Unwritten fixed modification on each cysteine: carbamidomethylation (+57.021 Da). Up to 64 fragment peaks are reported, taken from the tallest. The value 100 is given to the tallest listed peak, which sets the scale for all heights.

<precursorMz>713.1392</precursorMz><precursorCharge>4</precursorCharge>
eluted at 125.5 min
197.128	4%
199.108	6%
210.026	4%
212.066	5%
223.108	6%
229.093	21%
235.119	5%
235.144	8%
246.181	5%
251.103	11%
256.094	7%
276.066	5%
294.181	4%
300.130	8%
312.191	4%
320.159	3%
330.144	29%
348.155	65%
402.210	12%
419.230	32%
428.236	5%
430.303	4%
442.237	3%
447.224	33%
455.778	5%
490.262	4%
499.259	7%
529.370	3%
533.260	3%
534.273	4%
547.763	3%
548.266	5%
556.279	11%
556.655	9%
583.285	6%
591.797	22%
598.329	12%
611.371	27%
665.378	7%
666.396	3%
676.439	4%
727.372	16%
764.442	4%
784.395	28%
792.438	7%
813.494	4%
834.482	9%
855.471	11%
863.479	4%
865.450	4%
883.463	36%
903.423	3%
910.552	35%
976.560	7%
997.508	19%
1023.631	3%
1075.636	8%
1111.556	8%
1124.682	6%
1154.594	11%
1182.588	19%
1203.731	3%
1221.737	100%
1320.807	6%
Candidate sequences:
#1 SSARPVEGVNNAPSYVPTLPHFVALVK - 0.99
PTMs: none | Formula: C130H205N35O37 | Calculated mass: 2848.5236 Da | Precursor error: +1.4 ppm | Explained intensity: 84% | Cleavages seen: 19 of 26 | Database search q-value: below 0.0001 | Order not fixed by the main ion series: S1-R4, P13-Y15, A24-L25, V26-K27
Explained peaks:
197.128	4% [internal-PV]
199.108	6% [internal-PT]
210.026	4% [none]
212.066	5% [none]
223.108	6% [internal-SY-CO]
229.093	21% [internal-NN]
235.119	5% [internal-PH]
235.144	8% [none]
246.181	5% [y(2)]
251.103	11% [internal-SY]
256.094	7% [none]
276.066	5% [none]
294.181	4% [internal-PTL-H2O]
300.130	8% [internal-NNA]
312.191	4% [internal-PTL]
320.159	3% [none]
330.144	29% [internal-PSY-H2O]
348.155	65% [internal-PSY]
402.210	12% [b(4)]
419.230	32% [none]
428.236	5% [none]
430.303	4% [y(4)]
442.237	3% [b(9)²⁺]
447.224	33% [internal-PSYV]
455.778	5% [y(8)²⁺]
490.262	4% [none]
499.259	7% [b(5)]
529.370	3% [y(5)]
533.260	3% [none]
534.273	4% [none]
547.763	3% [b(11)-NH3²⁺]
548.266	5% [none]
556.279	11% [b(11)²⁺]
556.655	9% [y(15)³⁺]
583.285	6% [b(12)-NH3²⁺]
591.797	22% [b(12)²⁺]
598.329	12% [b(6)]
611.371	27% [y(11)²⁺]
665.378	7% [internal-PHFVAL]
666.396	3% [none]
676.439	4% [y(6)]
727.372	16% [b(7)]
764.442	4% [none]
784.395	28% [b(8)]
792.438	7% [none]
813.494	4% [y(7)]
834.482	9% [y(15)²⁺]
855.471	11% [a(9)]
863.479	4% [none]
865.450	4% [b(9)-H2O]
883.463	36% [b(9)]
903.423	3% [none]
910.552	35% [y(8)]
976.560	7% [none]
997.508	19% [b(10)]
1023.631	3% [y(9)]
1075.636	8% [none]
1111.556	8% [b(11)]
1124.682	6% [y(10)]
1154.594	11% [a(12)]
1182.588	19% [b(12)]
1203.731	3% [y(11)-H2O]
1221.737	100% [y(11)]
1320.807	6% [y(12)]

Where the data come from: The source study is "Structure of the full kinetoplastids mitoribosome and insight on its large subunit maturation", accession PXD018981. The study's record names Leishmania tarentolae and Trypanosoma cruzi cruzi. Protein cleavage by trypsin. Tandem mass spectra were obtained on Q Exactive by means of HCD fragmentation.